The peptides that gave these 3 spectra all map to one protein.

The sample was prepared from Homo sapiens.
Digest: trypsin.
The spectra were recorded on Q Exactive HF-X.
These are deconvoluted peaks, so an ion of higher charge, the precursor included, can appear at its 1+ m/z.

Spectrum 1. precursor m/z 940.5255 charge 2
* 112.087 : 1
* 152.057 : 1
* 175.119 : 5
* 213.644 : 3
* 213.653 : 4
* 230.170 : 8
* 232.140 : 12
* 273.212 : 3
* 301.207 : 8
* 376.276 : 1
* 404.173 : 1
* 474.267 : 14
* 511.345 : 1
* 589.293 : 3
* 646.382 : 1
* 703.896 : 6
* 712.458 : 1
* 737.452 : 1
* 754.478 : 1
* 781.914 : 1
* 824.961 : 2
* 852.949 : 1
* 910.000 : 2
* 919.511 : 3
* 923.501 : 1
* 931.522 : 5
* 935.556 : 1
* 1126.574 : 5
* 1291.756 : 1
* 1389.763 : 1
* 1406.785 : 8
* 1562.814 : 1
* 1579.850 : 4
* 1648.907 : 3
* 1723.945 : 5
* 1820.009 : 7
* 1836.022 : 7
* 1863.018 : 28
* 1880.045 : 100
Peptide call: [TMT6plex]-APLSRPTPLEDLEGR
ID confidence: confident
Not ruled out: none close
Ion assignments:
m/z 112.087: R-NH3 immonium
m/z 175.119: y(1)
m/z 230.170: intact tag
m/z 232.140: y(2)
m/z 273.212: a(1)
m/z 301.207: b(1)
m/z 474.267: y(4)
m/z 511.345: b(3)
m/z 589.293: y(5)
m/z 646.382: b(10)^2
m/z 703.896: b(11)^2
m/z 737.452: b(5)-NH3
m/z 754.478: b(5)
m/z 781.914: y(14)-NH3^2
m/z 824.961: b(13)^2
m/z 931.522: precursor-H2O^2
m/z 935.556: b(7)-NH3
m/z 1126.574: y(10)
m/z 1291.756: b(10)
m/z 1389.763: b(11)-NH3
m/z 1406.785: b(11)
m/z 1562.814: y(14)-NH3
m/z 1579.850: y(14)
m/z 1648.907: b(13)
m/z 1880.045: precursor

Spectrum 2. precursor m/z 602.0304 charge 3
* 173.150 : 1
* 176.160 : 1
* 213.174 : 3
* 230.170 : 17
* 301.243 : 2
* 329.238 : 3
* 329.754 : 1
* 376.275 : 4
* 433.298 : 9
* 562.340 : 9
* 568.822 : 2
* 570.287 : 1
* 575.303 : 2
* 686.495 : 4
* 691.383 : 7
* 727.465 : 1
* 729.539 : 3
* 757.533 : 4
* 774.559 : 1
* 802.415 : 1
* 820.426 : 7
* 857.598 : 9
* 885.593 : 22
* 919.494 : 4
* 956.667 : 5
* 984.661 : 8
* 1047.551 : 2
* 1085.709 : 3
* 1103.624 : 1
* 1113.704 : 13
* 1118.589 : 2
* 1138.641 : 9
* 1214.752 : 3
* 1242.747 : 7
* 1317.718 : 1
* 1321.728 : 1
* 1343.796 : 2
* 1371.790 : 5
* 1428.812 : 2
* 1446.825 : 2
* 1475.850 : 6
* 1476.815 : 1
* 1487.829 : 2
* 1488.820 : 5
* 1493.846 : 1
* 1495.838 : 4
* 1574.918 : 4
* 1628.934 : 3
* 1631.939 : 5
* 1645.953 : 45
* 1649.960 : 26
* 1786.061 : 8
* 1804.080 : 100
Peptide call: [TMT6plex]-VK[TMT6plex]AQVEEEGK[TMT6plex]
ID confidence: confident
Not ruled out: none close
Ion assignments:
m/z 230.170: intact tag
m/z 301.243: a(1)
m/z 329.238: b(1)
m/z 376.275: y(1)
m/z 433.298: y(2)
m/z 562.340: y(3)
m/z 686.495: b(2)
m/z 691.383: y(4)
m/z 729.539: a(3)
m/z 757.533: b(3)
m/z 802.415: y(5)-H2O
m/z 820.426: y(5)
m/z 857.598: a(4)
m/z 885.593: b(4)
m/z 919.494: y(6)
m/z 956.667: a(5)
m/z 984.661: b(5)
m/z 1047.551: y(7)
m/z 1085.709: a(6)
m/z 1113.704: b(6)
m/z 1118.589: y(8)
m/z 1214.752: a(7)
m/z 1242.747: b(7)
m/z 1343.796: a(8)
m/z 1371.790: b(8)
m/z 1428.812: b(9)
m/z 1475.850: y(9)
m/z 1804.080: precursor

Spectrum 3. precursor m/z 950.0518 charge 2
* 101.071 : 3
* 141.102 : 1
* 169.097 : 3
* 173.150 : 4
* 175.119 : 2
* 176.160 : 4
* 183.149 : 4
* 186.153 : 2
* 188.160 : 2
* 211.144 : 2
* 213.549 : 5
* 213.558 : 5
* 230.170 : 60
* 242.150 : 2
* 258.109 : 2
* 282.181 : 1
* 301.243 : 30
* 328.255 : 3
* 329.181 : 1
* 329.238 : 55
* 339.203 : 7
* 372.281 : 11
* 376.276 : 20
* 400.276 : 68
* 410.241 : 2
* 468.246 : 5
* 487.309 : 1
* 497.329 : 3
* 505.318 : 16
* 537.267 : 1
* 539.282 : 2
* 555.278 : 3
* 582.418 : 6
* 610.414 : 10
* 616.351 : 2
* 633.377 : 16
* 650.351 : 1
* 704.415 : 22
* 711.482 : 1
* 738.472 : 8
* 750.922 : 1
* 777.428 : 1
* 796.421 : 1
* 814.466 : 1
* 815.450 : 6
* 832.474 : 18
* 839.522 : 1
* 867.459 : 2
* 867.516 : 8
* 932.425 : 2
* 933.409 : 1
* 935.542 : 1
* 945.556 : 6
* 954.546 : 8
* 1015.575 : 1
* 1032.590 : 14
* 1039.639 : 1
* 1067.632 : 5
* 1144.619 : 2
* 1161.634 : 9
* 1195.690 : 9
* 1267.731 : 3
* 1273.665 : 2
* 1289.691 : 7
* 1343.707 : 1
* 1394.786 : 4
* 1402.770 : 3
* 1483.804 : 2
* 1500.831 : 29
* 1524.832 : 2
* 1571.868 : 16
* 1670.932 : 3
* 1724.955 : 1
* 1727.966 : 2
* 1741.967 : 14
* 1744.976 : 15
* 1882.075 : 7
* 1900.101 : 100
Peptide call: [TMT6plex]-VAPLQESIQAQEK[TMT6plex]
ID confidence: confident
Not ruled out: none close
Ion assignments:
m/z 101.071: Q immonium
m/z 141.102: int(AP-CO)
m/z 169.097: int(AP)
m/z 183.149: int(PL-CO)
m/z 211.144: int(PL)
m/z 230.170: intact tag
m/z 242.150: int(LQ)
m/z 258.109: int(QE)
m/z 282.181: int(APL)
m/z 301.243: a(1)
m/z 329.181: int(SIQ)
m/z 329.238: b(1)
m/z 339.203: int(PLQ)
m/z 372.281: a(2)
m/z 376.276: y(1)
m/z 400.276: b(2)
m/z 410.241: int(APLQ)
m/z 468.246: int(PLQE)
m/z 487.309: y(2)-H2O
m/z 497.329: b(3)
m/z 505.318: y(2)
m/z 555.278: int(PLQES)
m/z 582.418: a(4)
m/z 610.414: b(4)
m/z 616.351: y(3)-NH3
m/z 633.377: y(3)
m/z 704.415: y(4)
m/z 738.472: b(5)
m/z 777.428: y(12)-NH3^2
m/z 814.466: y(5)-H2O
m/z 815.450: y(5)-NH3
m/z 832.474: y(5)
m/z 839.522: a(6)
m/z 867.516: b(6)
m/z 945.556: y(6)
m/z 954.546: b(7)
m/z 1032.590: y(7)
m/z 1039.639: a(8)
m/z 1067.632: b(8)
m/z 1161.634: y(8)
m/z 1195.690: b(9)
m/z 1289.691: y(9)
m/z 1394.786: b(11)
m/z 1402.770: y(10)

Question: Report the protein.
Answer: Envoplakin (EVPL, Q92817).